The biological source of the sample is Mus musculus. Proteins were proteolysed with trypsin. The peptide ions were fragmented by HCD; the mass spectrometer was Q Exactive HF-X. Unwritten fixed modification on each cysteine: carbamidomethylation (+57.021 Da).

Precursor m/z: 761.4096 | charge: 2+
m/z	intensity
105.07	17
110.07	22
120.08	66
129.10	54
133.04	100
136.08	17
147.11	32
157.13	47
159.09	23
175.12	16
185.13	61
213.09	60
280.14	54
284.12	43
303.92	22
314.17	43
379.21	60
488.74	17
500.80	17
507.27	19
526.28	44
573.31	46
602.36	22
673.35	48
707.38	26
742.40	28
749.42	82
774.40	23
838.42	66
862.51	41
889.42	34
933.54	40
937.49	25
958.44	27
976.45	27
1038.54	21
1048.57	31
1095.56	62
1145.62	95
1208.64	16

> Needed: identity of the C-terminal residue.
R (arginine).

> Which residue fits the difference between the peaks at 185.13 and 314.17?
A difference of 129.04 is observed; it matches glutamate (E), residue mass 129.04.

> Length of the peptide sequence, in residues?
14 residues.

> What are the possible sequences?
{"ALELGTVMTVFNAR": "almost certain"}

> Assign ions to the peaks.
y1 175.12, y4 507.27, y6 707.38, y7 838.42, y8 937.49, y9 1038.54, y10 1095.56, b2 185.13, b3 314.17, a2 157.13, imm. F 120.08
Probably co-isolated: AAHVFFTDSCPDALFNELVK [z=3] - y1 147.11, b3 280.14, b4 379.21, b5 526.28, b6 673.35, y6 749.42, b7 774.40, y7 862.51, b8 889.42, y8 933.54, b9 976.45, y9 1048.57, y10 1145.62